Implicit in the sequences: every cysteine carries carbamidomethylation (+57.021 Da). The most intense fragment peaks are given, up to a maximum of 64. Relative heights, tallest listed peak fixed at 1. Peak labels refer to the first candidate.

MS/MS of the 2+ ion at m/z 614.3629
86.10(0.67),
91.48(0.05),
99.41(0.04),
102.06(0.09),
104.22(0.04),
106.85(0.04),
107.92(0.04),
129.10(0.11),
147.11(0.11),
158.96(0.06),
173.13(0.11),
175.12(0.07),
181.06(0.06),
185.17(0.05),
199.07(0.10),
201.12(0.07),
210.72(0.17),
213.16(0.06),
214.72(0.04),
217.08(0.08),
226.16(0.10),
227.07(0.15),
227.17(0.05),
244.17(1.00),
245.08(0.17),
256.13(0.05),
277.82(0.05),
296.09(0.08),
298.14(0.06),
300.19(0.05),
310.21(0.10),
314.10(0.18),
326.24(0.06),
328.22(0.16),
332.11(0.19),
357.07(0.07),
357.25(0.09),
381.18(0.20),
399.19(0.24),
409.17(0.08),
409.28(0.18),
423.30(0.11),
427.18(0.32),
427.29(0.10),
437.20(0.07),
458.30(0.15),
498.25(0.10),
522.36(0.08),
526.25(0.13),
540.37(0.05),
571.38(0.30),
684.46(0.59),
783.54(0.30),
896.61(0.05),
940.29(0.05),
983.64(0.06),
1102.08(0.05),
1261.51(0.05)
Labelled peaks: 147.11 is y1, 244.17 is y2, 357.25 is y3, 458.30 is y4, 571.38 is y5, 684.46 is y6, 783.54 is y7, 896.61 is y8, 983.64 is y9, 245.08 is b2, 332.11 is b3, 129.10 is y1-H2O, 226.16 is y2-H2O, 227.07 is b2-H2O, 314.10 is b3-H2O, 427.18 is b4-H2O, 526.25 is b5-H2O, 102.06 is a1, 217.08 is a2, 173.13 is internal SL-CO, 185.17 is internal LV-CO, 201.12 is internal SL, 213.16 is internal LV, 227.17 is internal LI, 300.19 is internal SLV, 310.21 is internal LIT-H2O, 326.24 is internal LVL, 328.22 is internal LIT, 427.29 is internal VLIT, 86.10 is immonium L/I
Candidates, best first:
- EDSLVLITIPK | almost certain
Chemical formula: C56H98N12O18 | Mass error: -0.8 ppm | Explained intensity: 71% | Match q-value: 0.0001 | From protein: Putative Copper resistance D domain protein (NCAV_1576, A0A2K5ASY5) | Protein positions: 314-324 | Species: Candidatus Nitrosocaldus | Precursor neutral mass: 1226.711 Da

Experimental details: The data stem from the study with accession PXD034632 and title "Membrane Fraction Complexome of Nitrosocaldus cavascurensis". Derived from Candidatus Nitrosocaldus cavascurensis. Sample details: material: cell membrane fraction; medium: freshwater medium with 1 mM ammonium chloride and 1 mM pyruvate; setting: bioreactor batch culture at 68 °C, pH 7.0; extract: n-dodecyl-beta-D-maltoside solubilized membrane proteins, blue-native PAGE gel bands. Enzyme: trypsin. Mass spectrometer used: Q Exactive HF. Processing: isotope clusters collapsed and converted to charge 1; other peaks left as measured.